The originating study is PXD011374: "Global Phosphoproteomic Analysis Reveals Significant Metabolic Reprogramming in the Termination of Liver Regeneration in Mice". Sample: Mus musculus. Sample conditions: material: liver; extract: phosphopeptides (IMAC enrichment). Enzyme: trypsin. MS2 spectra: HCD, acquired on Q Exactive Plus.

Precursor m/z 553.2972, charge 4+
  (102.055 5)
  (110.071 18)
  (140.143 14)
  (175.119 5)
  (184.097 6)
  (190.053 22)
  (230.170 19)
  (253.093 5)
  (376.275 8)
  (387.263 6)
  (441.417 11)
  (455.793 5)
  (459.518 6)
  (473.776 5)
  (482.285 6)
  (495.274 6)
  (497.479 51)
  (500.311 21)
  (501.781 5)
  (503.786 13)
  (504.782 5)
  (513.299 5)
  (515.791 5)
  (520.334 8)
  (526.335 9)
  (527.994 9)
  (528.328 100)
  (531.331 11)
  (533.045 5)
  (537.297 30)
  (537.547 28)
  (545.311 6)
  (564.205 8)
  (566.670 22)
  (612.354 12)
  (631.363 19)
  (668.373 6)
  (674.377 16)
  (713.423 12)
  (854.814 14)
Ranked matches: {"(+42.01)-M(+15.99)EGHDPK(+229.16)EPEQLRK(+229.16)": 0.99}
Modifications: acetylation on the N-terminus, oxidation on M1, a TMT 6/10/11-plex tag on K7 and a TMT 6/10/11-plex tag on K14 | Chemical formula: C89[13C]8H158N24[15N]2O30S | Calculated monoisotopic mass: 2209.1567 Da | Precursor mass error: +1.4 ppm | Matched intensity: 62% | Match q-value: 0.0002 | Protein: Heterogeneous nuclear ribonucleoprotein A3 (Gm6793, B2RXM2) | Protein positions: 1-14 | Protein's organism: Mus musculus | Measured neutral mass: 2209.160 Da
Peak identities: 376.275 y1, 387.263 y4(2+), 500.311 y6(2+), 528.328 y9(3+), 566.670 y10(3+), 612.354 y11(3+), 459.518 y11(4+), 631.363 y12(3+), 473.776 y12(4+), 674.377 y13(3+), 190.053 b1, 564.205 b5-CH4SO, 537.297 precursor-CH4SO(4+), 253.093 internal-HD, 102.055 immonium E, 110.071 immonium H, 230.170 whole tag, 537.547 precursor-CH4SO(4+) isotope